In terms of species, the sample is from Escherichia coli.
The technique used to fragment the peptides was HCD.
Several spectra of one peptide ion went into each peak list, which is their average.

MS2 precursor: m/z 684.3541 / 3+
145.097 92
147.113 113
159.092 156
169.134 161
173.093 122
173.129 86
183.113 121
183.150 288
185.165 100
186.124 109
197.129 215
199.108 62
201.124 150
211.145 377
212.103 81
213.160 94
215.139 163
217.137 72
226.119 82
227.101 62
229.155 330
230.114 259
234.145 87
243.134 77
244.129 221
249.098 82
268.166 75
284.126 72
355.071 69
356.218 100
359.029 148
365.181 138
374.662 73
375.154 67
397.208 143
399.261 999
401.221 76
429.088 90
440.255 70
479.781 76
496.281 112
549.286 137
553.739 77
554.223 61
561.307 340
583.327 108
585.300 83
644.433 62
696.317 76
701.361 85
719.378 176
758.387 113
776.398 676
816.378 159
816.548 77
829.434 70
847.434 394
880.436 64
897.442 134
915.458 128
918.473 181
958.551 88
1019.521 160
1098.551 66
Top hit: LSW[+3.9949]NTIDVVTAAGGTPVMSK (prob. 99%)
Modifications: oxidation to kynurenine on W3; Elemental formula: C89H147N23O30S; Calculated monoisotopic mass: 2050.0405 Da; Matched intensity: 34%; Stretches of unproven order: L1-S2, W3-I6, D7-V9, G13-T15, P16-M18
Interpreted peaks: 776.398: y8, 847.434: y9, 561.307: y5, 244.129: internal TAA, 918.473: y10, 719.378: b6, 1019.521: y11, 159.092: imm W, 201.124: b2, 915.458: b8-H2O, 183.113: b2-H2O, 147.113: y1, 758.387: y8-H2O, 234.145: y2, 173.129: a2, 701.361: b6-H2O, 226.119: internal TAA-H2O